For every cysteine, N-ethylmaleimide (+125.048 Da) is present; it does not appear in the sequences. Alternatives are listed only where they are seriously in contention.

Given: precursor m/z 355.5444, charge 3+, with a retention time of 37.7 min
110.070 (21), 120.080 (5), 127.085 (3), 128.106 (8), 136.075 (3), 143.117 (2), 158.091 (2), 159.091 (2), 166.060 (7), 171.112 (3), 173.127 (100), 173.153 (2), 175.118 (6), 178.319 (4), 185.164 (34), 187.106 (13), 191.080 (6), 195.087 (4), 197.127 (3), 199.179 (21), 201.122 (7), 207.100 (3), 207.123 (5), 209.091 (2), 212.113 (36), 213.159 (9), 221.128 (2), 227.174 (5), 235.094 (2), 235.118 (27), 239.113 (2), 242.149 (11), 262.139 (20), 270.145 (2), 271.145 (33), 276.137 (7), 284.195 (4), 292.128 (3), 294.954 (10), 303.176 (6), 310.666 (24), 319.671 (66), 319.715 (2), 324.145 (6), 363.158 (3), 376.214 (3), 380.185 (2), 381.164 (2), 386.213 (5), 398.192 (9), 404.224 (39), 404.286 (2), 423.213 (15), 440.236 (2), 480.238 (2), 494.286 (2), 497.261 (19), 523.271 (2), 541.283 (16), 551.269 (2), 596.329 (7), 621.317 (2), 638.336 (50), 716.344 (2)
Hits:
* SILLPHTAGR - secure, 99%
Molecular formula: C47H81N15O13
Precursor mass error: -2.3 ppm
Cleavages seen: 7 of 9
Order not fixed by the main ion series: S1-I2, A8-G9
Peak labels:
  175.118 y1
  303.176 y3
  404.224 y4
  541.283 y5
  271.145 y5^2
  638.336 y6
  319.671 y6^2
  376.214 y7^2
  201.122 b2
  158.091 y1-NH3
  386.213 y4-H2O
  523.271 y5-H2O
  262.139 y5-H2O^2
  310.666 y6-H2O^2
  173.127 a2
  199.179 int(IL-CO)
  207.123 int(PH-CO)
  227.174 int(IL)
  235.118 int(PH)
  239.113 int(HT)
  110.070 H immonium

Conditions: Species listed for the study: Yarrowia lipolytica and Rhodotorula toruloides. The study tests whether lipid accumulation in nitrogen- or phosphorus-limited oleaginous yeasts comes from higher lipid biosynthetic flux or from less dilution by growth, using 13C-glucose tracing and quantitative proteomics in Rhodotorula toruloides and Yarrowia lipolytica. These runs are label-free, absolute-quantification proteomics of R. toruloides lysate spiked with the UPS2 standard and fractionated by reverse-phase HPLC. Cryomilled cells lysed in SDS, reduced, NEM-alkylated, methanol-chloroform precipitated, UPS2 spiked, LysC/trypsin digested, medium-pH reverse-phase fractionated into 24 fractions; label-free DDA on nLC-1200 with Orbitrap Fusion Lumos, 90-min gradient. Experimental condition: strain: IFO0880; material: cells; method: label-free data-dependent acquisition, Orbitrap Fusion Lumos. The proteins were cleaved with trypsin. For these spectra the fragmentation method was HCD.